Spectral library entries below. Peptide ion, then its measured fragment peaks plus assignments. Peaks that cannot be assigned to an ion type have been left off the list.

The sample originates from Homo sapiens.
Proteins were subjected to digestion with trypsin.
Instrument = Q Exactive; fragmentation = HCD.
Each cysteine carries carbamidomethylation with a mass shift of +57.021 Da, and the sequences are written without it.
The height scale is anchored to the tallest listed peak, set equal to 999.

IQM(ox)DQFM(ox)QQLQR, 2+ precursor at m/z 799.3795
175.12 (548) [y_1]
242.15 (849) [b_2]
303.18 (793) [y_2]
416.26 (999) [y_3]
544.32 (563) [y_4]
655.36 (558) [y_5-NH3]
672.38 (463) [y_5]
819.42 (882) [y_6]
Est. probability: 0.99